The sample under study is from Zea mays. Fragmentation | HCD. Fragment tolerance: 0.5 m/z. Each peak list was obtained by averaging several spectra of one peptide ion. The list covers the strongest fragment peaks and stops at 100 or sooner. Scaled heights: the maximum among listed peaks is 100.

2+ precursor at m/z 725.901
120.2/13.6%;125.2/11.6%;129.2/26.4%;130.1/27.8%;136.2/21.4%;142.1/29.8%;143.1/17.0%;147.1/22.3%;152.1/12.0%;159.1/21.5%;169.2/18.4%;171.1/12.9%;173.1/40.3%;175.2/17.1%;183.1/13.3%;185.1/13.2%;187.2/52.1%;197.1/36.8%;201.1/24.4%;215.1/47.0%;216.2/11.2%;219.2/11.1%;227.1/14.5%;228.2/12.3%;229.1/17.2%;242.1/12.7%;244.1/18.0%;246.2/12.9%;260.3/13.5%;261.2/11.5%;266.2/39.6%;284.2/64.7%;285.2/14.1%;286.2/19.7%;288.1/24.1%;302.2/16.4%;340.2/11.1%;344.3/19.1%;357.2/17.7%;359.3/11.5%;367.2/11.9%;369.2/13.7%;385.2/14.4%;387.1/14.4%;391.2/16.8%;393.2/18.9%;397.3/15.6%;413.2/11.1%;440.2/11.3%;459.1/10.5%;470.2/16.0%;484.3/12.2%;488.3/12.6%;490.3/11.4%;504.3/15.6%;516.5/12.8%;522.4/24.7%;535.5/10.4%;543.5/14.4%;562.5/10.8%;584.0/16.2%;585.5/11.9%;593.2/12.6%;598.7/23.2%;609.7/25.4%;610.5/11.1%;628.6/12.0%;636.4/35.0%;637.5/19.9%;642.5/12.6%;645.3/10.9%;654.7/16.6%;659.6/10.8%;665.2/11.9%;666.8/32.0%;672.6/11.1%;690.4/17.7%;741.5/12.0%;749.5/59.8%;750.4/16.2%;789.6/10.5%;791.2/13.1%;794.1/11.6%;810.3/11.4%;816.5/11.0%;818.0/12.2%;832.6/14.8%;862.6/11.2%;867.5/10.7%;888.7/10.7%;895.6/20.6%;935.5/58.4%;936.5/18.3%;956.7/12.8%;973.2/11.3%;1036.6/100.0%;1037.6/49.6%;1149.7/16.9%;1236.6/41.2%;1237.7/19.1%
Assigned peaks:
y1+ +K	147.1
y2+ +V	246.2
y3+ +F	393.2
y4+ +E	522.4
y5+ +N	636.4
y6+ +I	749.5
y7+ +W	935.5
y8+ +T	1036.6
y9+ +I	1149.7
y10+ +S	1236.6
b2+ +LT	215.1
b3+ +S	302.2
y1-H2O+	129.2
y1-NH3+	130.1
b2-H2O+	197.1
b3-H2O+	284.2
b4-H2O+	397.3
a2+	187.2
a5+	488.3
immonium F	120.2
immonium W	159.1
y6+ 13C	750.4
y7+ 13C	936.5
y8+ 13C	1037.6
y10+ 13C	1237.7
First choice: LTSITWINEFVK
Conf.: 99%
Modified residues: none
Matched intensity: 42%
Order taken from the database: L1-T2